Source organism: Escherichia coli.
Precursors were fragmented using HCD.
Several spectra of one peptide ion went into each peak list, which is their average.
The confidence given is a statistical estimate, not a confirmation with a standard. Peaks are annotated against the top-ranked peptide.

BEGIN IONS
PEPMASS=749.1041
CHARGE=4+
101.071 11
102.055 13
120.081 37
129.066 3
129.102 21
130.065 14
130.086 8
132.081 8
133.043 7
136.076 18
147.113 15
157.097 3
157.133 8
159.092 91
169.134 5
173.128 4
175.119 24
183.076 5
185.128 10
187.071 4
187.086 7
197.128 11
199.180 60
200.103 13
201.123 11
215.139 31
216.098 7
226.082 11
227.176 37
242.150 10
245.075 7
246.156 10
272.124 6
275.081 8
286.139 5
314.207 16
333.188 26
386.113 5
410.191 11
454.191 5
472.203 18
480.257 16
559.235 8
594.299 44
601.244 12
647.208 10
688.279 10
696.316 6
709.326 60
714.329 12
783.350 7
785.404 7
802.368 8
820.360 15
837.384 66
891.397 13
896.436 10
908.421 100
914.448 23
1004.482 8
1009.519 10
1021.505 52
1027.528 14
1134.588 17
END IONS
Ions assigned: 101.071 Q immonium | 102.055 E immonium | 120.081 F immonium | 133.043 C(cam) immonium | 157.133 internal LA-CO | 159.092 W immonium | 173.128 internal LS-CO | 175.119 y1 | 185.128 internal LA | 187.071 internal AD | 199.180 a2 | 200.103 internal AQ | 201.123 internal LS | 227.176 b2 | 245.075 internal DE | 246.156 y2 | 272.124 internal SPS | 275.081 internal C(cam)N | 286.139 internal PST | 314.207 b3 | 333.188 y3 | 410.191 y7-H2O^2 | 472.203 internal PSTAD | 480.257 y4 | 594.299 y5 | 601.244 internal PSTADE | 709.326 y6 | 785.404 b8 | 820.360 y7-NH3 | 837.384 y7 | 891.397 y8-NH3 | 896.436 b9-H2O | 908.421 y8 | 914.448 b9 | 1004.482 y9-NH3 | 1009.519 b10-H2O | 1021.505 y9 | 1027.528 b10 | 1134.588 y10
Hits:
  LLSPSTADEIWNEC(cam)NELLAQDNFSAR, secure, 99%
Modifications: carbamidomethylation on C14
Calculated monoisotopic mass: 2992.3873 Da